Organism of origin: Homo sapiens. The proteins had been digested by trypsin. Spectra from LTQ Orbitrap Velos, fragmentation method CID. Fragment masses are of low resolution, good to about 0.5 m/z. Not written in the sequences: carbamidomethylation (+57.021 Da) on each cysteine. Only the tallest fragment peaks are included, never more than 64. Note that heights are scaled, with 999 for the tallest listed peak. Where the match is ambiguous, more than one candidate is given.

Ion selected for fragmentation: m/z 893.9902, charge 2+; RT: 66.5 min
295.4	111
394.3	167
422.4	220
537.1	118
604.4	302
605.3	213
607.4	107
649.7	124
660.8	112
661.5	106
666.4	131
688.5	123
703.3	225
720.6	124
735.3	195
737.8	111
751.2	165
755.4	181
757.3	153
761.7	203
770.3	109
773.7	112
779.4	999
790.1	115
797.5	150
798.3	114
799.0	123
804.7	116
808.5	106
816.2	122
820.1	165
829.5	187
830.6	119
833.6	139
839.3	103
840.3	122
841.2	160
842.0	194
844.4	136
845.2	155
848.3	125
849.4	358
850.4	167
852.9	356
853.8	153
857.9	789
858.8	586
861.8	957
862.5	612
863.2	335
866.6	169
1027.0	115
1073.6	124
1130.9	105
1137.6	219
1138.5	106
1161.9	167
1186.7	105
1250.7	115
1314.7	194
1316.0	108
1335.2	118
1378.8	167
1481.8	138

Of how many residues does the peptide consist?
Its length is 16 residues.

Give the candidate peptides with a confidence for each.
AHSIQIM[Oxidation]K[Label:13C(6)15N(2)]VEEIAASK[Label:13C(6)15N(2)]
Probability: 0.99

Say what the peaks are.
{"779.4": "b7-H2O", "1137.6": "y10", "755.4": "y7", "1378.8": "y12", "797.5": "b7", "537.1": "b5", "1250.7": "y11", "790.1": "y14++", "1138.5": "y10 13C"}

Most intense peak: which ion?
The peak at m/z 779.4 is the ion b7-H2O, which here means the first 7 residues (AHSIQIM), charge 1+ after loss of water.

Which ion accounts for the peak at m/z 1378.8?
The ion at m/z 1378.8 is y12, corresponding to the last 12 residues (QIMKVEEIAASK), charge 1+.

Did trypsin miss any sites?
Zero.